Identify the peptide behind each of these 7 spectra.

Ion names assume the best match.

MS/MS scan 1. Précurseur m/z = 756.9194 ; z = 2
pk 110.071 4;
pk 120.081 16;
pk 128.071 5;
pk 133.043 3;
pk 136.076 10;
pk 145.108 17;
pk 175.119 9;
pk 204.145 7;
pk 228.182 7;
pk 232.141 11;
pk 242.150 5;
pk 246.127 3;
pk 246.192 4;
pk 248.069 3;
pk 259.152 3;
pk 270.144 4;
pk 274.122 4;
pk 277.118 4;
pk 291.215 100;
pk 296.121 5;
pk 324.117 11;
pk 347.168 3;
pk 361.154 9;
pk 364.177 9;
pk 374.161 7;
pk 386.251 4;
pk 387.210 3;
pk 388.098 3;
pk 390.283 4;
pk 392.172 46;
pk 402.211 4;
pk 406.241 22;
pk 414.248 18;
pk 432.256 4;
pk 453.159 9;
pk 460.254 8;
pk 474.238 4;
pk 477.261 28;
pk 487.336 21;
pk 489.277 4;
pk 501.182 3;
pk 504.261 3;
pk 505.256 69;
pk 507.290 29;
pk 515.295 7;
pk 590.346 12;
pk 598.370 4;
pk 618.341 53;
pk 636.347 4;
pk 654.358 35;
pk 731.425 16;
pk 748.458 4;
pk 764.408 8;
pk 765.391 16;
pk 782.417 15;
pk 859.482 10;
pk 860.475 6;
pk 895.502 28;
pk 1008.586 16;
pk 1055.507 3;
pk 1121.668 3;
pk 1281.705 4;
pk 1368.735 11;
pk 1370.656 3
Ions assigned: {"imm(F)": 120.08, "imm(C(cam))": 133.04, "intact tag": 145.11, "a1": 204.15, "b1": 232.14, "internal-LQ": 242.15, "internal-C[Carbamidomethyl]L-CO": 246.13, "internal-C[Carbamidomethyl]L": 274.12, "y1": 291.22, "a2": 364.18, "b2-H2O": 374.16, "b2": 392.17, "y2": 406.24, "a3": 477.26, "y3-H2O": 489.28, "b3": 505.26, "y3": 507.29, "a4": 590.35, "b4": 618.34, "y4-H2O": 636.35, "y4": 654.36, "b5": 731.43, "y5-H2O": 764.41, "y5-NH3": 765.39, "y5": 782.42, "b6": 859.48, "y6": 895.50, "y7": 1008.59, "y8": 1121.67, "y9": 1281.71}
Possible sequences: {"[iTRAQ4plex]-SC[Carbamidomethyl]LLLQFTDK[iTRAQ4plex]": "near certain, 99%"}
Calculated monoisotopic mass: 1511.8261 Da; Share of listed intensity explained: 75%; Bonds covered: 9 of 9; Measured neutral mass: 1511.824 Da; Residues the ladder does not order: none

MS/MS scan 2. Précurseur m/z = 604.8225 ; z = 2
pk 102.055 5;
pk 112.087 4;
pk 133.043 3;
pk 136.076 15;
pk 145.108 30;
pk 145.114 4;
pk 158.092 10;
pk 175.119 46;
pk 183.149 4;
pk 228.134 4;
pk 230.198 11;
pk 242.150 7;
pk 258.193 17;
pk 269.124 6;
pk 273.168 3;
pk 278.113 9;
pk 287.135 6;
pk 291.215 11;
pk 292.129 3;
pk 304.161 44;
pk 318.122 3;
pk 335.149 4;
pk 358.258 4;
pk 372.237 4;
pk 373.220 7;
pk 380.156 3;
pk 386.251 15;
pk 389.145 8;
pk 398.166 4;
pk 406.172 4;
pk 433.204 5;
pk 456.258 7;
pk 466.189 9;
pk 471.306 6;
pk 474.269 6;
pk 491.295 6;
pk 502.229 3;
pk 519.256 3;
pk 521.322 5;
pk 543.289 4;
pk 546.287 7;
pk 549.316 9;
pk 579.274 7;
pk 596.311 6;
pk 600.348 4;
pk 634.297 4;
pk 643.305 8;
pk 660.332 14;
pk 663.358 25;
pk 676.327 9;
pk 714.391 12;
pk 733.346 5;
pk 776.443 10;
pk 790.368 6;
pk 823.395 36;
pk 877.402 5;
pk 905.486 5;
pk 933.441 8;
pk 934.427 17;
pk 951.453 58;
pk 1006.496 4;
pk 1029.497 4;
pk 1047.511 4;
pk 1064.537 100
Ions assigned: {"imm(E)": 102.06, "imm(R-NH3)": 112.09, "imm(Y)": 136.08, "intact tag": 145.11, "y1-NH3": 158.09, "y1": 175.12, "internal-NL": 228.13, "a1": 230.20, "b1": 258.19, "internal-YN": 278.11, "y2-NH3": 287.14, "internal-QY": 292.13, "y2": 304.16, "a2": 358.26, "b2": 386.25, "internal-QYN": 406.17, "y3": 433.20, "internal-QYNL": 519.26, "a3": 521.32, "y4": 546.29, "b3": 549.32, "p-NH3 2+": 596.31, "y5-NH3": 643.31, "y5": 660.33, "b4": 663.36, "b5": 776.44, "y6": 823.40, "b6": 905.49, "y7-H2O": 933.44, "y7-NH3": 934.43, "y7": 951.45}
Possible sequences: {"[iTRAQ4plex]-LQYNLEER": "near certain, 99%"}
Calculated monoisotopic mass: 1207.6319 Da; Share of listed intensity explained: 61%; Bonds covered: 7 of 7; Protein's organism: Mus musculus; Measured neutral mass: 1207.630 Da; Residues the ladder does not order: none

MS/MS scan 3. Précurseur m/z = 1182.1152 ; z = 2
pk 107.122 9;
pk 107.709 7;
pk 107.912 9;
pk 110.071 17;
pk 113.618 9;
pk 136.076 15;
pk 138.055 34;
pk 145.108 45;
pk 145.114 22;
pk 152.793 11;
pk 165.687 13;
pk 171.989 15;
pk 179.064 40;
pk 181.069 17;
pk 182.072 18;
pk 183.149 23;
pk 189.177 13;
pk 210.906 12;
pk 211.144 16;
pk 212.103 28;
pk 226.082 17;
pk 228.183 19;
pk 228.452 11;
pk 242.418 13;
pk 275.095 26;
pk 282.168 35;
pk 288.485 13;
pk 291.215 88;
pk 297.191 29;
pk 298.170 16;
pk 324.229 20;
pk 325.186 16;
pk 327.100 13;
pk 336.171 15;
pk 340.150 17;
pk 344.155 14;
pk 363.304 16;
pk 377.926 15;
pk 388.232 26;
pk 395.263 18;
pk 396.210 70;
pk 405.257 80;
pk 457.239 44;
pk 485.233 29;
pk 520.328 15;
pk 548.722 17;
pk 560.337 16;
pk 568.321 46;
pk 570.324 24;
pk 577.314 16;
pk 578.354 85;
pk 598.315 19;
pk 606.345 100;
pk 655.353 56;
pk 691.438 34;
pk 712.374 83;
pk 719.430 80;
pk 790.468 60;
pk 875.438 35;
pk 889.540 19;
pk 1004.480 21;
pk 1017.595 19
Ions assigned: {"imm(H)": 110.07, "imm(Y)": 136.08, "intact tag": 145.11, "internal-PI-CO": 183.15, "internal-PI": 211.14, "internal-GGP": 212.10, "b1": 282.17, "y1": 291.22, "internal-PII": 324.23, "internal-GGPI": 325.19, "y2-NH3": 388.23, "internal-PIIA": 395.26, "b3": 396.21, "y2": 405.26, "y3": 568.32, "a5": 578.35, "b5": 606.35, "y4": 655.35, "a6": 691.44, "y5": 712.37, "b6": 719.43, "b7": 790.47, "y6": 875.44, "b8": 889.54, "y7": 1004.48, "b9": 1017.60}
Possible sequences: {"[iTRAQ4plex]-HGGPIIAVQVENEYGSYNK[iTRAQ4plex]": "near certain, 99%"}
Calculated monoisotopic mass: 2362.2161 Da; Share of listed intensity explained: 64%; Bonds covered: 14 of 18; Protein's organism: Mus musculus; Measured neutral mass: 2362.216 Da; Residues the ladder does not order: P4-I5, V10-N12

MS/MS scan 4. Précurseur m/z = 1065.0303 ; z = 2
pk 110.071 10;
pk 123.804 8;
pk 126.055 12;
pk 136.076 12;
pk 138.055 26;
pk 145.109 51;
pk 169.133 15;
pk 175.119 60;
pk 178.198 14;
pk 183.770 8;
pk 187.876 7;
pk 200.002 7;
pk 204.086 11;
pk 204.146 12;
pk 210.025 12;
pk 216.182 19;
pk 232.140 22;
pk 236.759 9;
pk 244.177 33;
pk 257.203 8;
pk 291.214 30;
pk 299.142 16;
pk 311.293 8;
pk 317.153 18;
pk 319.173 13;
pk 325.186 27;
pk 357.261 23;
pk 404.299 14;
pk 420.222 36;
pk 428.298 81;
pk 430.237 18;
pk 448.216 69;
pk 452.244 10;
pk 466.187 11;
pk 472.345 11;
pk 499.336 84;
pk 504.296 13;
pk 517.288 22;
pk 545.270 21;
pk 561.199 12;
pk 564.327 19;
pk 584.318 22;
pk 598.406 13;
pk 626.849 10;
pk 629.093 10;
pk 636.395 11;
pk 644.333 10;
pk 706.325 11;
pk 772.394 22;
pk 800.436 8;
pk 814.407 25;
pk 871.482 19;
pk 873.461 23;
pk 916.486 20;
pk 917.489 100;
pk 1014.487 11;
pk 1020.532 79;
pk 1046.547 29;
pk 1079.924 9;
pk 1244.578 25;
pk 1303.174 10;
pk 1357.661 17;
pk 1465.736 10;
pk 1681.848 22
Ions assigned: {"imm(Y)": 136.08, "intact tag": 145.11, "y1": 175.12, "a1": 204.15, "b1": 232.14, "b2": 319.17, "internal-PVQ": 325.19, "a3": 420.22, "b3": 448.22, "b4": 545.27, "y4": 584.32, "b5": 644.33, "b6": 772.39, "y6": 814.41, "y8": 1014.49, "y10": 1244.58, "y11": 1357.66, "y14": 1681.85}
Possible sequences: {"[iTRAQ4plex]-SSEPVQLTEAETEYFVR": "near certain, 99%"}
Calculated monoisotopic mass: 2128.0446 Da; Share of listed intensity explained: 33%; Bonds covered: 11 of 16; Protein's organism: Mus musculus; Measured neutral mass: 2128.046 Da; Residues the ladder does not order: T8-E9, A10-E11, T12-E13, Y14-V16

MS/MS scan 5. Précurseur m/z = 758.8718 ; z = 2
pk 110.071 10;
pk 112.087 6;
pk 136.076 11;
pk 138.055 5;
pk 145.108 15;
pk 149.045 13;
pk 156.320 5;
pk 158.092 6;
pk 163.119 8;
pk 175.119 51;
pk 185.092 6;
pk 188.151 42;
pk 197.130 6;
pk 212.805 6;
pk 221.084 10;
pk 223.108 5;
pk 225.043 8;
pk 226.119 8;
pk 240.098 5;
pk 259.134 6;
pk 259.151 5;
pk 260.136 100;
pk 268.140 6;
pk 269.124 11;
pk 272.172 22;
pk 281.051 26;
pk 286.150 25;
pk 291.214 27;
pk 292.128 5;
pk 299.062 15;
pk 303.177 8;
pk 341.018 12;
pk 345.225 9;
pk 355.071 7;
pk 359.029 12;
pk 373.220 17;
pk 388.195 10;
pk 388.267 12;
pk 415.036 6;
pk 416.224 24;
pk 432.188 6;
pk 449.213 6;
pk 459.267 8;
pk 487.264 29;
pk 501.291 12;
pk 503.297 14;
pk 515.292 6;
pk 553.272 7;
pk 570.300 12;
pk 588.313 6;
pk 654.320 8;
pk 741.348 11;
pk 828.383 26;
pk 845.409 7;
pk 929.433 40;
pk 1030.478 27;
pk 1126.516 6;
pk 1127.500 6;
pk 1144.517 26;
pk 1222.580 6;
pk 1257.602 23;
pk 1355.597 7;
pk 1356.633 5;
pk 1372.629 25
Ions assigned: {"imm(R-NH3)": 112.09, "imm(Y)": 136.08, "intact tag": 145.11, "y1-NH3": 158.09, "y1": 175.12, "b1": 260.14, "y2-NH3": 286.15, "internal-YQ": 292.13, "y2": 303.18, "a2": 345.23, "b2": 373.22, "y3-NH3": 449.21, "a3": 459.27, "b3": 487.26, "y4": 553.27, "b4-H2O": 570.30, "b4": 588.31, "y5": 654.32, "y6": 741.35, "y7": 828.38, "b7-H2O": 845.41, "y8": 929.43, "y9": 1030.48, "y10-H2O": 1126.52, "y10-NH3": 1127.50, "y10": 1144.52, "y11": 1257.60}
Possible sequences: {"[iTRAQ4plex]-DLNTTSSTSYQR": "near certain, 99%"}
Calculated monoisotopic mass: 1515.7287 Da; Share of listed intensity explained: 54%; Bonds covered: 10 of 11; Protein's organism: Mus musculus; Measured neutral mass: 1515.729 Da; Residues the ladder does not order: S9-Y10

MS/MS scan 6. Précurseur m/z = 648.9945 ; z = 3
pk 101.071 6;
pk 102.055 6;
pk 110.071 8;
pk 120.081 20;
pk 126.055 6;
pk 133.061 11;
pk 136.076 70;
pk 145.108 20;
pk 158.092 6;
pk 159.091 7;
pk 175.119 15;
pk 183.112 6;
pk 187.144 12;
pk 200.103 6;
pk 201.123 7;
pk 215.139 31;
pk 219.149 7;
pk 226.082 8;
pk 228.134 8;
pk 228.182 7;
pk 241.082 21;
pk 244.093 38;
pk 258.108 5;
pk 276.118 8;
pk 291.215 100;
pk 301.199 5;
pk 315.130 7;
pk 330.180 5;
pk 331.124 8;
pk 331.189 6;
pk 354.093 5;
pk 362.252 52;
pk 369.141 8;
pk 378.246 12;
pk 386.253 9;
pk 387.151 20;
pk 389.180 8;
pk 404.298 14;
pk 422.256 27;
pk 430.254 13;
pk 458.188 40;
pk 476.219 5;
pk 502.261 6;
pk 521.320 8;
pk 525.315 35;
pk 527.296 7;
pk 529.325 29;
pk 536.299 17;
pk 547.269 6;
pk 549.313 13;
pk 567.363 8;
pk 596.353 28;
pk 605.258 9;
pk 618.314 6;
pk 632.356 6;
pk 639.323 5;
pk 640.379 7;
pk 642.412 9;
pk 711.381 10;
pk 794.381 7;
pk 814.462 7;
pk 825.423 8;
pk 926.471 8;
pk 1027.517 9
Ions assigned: {"imm(Q)": 101.07, "imm(F)": 120.08, "imm(Y)": 136.08, "intact tag": 145.11, "internal-VT-H2O": 183.11, "internal-TL-CO": 187.14, "internal-QA": 200.10, "internal-VT": 201.12, "internal-TL": 215.14, "b2-H2O": 241.08, "internal-DQ": 244.09, "y1": 291.22, "internal-DQA": 315.13, "internal-TND": 331.12, "y2": 362.25, "b3-H2O": 369.14, "b3": 387.15, "b4": 458.19, "y3": 525.32, "y4": 596.35, "b5": 605.26, "y5": 711.38, "y6": 825.42, "y7": 926.47, "y8": 1027.52}
Possible sequences: {"[Acetyl]-TDQAFVTLTTNDAYAK[iTRAQ4plex]": "near certain, 99%"}
Calculated monoisotopic mass: 1943.9598 Da; Share of listed intensity explained: 62%; Bonds covered: 11 of 15; Protein's organism: Mus musculus; Measured neutral mass: 1943.962 Da; Residues the ladder does not order: T1-Q3, V6-L8

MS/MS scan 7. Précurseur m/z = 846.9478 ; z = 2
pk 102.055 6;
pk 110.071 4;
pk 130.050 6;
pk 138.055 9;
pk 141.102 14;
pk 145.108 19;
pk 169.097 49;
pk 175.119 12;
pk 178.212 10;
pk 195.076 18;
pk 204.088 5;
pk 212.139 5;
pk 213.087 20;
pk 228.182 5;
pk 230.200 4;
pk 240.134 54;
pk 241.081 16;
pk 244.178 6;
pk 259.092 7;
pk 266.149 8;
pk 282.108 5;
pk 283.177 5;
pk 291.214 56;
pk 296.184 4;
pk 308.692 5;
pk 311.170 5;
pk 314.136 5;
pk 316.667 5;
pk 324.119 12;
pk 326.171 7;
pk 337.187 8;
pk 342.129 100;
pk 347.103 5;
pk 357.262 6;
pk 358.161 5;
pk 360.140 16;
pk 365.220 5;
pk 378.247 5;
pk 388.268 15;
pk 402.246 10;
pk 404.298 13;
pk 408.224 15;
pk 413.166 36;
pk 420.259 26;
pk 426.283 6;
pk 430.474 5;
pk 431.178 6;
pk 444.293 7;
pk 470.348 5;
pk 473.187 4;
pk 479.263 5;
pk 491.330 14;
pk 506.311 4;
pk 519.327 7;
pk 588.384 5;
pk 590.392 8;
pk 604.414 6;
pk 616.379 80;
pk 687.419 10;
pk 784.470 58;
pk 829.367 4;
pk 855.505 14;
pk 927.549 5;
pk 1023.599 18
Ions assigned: {"a1": 102.06, "b1": 130.05, "internal-AP-CO": 141.10, "intact tag": 145.11, "internal-AP": 169.10, "internal-APA": 240.13, "b2-H2O": 241.08, "b2": 259.09, "internal-PAP": 266.15, "y1": 291.21, "internal-APAA": 311.17, "internal-PVE": 326.17, "internal-PAAP": 337.19, "b3-H2O": 342.13, "b3": 360.14, "internal-PAPV": 365.22, "y2-H2O": 402.25, "internal-PAAPA": 408.22, "b4-H2O": 413.17, "y2": 420.26, "b4": 431.18, "internal-PAAPAA": 479.26, "y3": 519.33, "y4": 616.38, "y5": 687.42, "y6": 784.47, "y7": 855.51, "y9": 1023.60}
Possible sequences: {"[Acetyl]-SETAPAAPAAPAPVEK[iTRAQ4plex]": "near certain, 99%"}
Calculated monoisotopic mass: 1691.8852 Da; Share of listed intensity explained: 72%; Bonds covered: 12 of 15; Protein's organism: Mus musculus; Measured neutral mass: 1691.881 Da; Residues the ladder does not order: P5-A7, P8-A9

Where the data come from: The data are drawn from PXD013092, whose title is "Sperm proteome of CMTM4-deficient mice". The sample was sourced from Mus musculus. Sample details: material: sperm; itraq mix: Cmtm4 knockout and wild type. The digestion used trypsin. The spectra were recorded on Q Exactive.